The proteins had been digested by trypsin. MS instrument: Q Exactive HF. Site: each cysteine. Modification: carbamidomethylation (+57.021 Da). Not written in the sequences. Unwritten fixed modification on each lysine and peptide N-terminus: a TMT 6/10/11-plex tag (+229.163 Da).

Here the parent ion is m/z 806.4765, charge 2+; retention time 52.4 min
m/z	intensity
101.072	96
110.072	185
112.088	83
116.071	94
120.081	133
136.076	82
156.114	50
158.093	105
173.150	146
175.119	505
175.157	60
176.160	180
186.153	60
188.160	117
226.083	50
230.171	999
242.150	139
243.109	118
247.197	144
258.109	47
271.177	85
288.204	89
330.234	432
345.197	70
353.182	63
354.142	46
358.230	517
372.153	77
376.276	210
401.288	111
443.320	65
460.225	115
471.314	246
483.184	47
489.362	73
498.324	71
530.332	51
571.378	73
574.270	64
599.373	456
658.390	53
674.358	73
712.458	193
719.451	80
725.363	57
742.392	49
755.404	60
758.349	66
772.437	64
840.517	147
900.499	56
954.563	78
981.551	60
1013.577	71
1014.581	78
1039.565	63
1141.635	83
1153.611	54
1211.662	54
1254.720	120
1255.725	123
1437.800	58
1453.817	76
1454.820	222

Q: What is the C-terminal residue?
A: R = arginine.

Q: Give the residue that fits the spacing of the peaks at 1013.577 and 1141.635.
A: Here the gap is 128.058, a match for glutamine (Q) with its residue mass of 128.059.

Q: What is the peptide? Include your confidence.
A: QLQLQNQEILR
P(correct): 99%

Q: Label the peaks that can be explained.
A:
* 101.07 = imm. Q
* 112.09 = imm. R-NH3
* 158.09 = y1-NH3
* 175.12 = y1
* 230.17 = tag ion
* 242.15 = int LQ
* 243.11 = int QN
* 258.11 = int QE
* 271.18 = y2-NH3
* 288.20 = y2
* 330.23 = a1
* 354.14 = int NQE-H2O
* 358.23 = b1
* 372.15 = int NQE
* 401.29 = y3
* 443.32 = a2
* 471.31 = b2
* 530.33 = y4
* 571.38 = a3
* 599.37 = b3
* 658.39 = y5
* 712.46 = b4
* 755.40 = y6-NH3
* 772.44 = y6
* 840.52 = b5
* 900.50 = y7
* 954.56 = b6
* 1013.58 = y8
* 1014.58 = y8 isotope
* 1141.64 = y9
* 1211.66 = b8
* 1254.72 = y10
* 1255.73 = y10 isotope

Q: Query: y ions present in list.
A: y1, y2, y3, y4, y5, y6, y7, y8, y9 and y10.

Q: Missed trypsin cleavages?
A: None were missed.